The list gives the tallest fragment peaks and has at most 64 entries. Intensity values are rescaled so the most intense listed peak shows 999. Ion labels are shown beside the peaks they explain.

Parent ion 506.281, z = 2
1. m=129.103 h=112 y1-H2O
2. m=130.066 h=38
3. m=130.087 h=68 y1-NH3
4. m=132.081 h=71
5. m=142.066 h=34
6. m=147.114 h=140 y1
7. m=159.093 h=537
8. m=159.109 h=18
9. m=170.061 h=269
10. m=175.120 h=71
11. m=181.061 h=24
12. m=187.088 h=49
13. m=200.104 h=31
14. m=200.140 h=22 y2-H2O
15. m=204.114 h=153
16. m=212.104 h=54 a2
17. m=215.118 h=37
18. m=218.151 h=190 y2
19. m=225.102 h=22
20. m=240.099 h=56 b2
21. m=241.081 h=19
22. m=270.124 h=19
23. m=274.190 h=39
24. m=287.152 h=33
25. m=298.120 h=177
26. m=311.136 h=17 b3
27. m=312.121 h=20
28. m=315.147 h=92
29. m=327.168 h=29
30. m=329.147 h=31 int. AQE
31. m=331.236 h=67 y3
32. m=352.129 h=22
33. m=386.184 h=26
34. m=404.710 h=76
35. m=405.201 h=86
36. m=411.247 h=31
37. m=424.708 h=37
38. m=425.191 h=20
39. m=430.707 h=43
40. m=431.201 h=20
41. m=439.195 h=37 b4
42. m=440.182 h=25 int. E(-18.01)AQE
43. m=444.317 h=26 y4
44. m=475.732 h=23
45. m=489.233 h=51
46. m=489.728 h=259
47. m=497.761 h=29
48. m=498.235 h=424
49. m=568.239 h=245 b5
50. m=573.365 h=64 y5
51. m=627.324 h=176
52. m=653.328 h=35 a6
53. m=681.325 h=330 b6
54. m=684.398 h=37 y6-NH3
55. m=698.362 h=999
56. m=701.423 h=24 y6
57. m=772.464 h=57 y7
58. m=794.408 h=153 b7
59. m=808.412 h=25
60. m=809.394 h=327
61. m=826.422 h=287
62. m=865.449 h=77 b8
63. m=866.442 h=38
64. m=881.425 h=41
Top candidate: QE(-18.01)AQEIIAK
Match confidence: high
Close rivals: n/a
Modified residues: dehydration on E2; Share of listed intensity explained: 28%; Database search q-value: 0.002; Protein: ATP synthase subunit b (atpF, A0A8S0X330); Stretches of unproven order: Q1-E2

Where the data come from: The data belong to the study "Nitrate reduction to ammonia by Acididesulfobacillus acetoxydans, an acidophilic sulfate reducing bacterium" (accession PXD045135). Sample origin: Acididesulfobacillus acetoxydans. Experimental condition: strain: DSM 29876; material: cells; medium: anoxic basal medium with glycerol and yeast extract; time: mid-exponential phase; treatment: sulfate as electron acceptor (20 mM sulfate). The enzyme used for digestion was trypsin. Spectra were recorded on Orbitrap Exploris 480 using HCD fragmentation.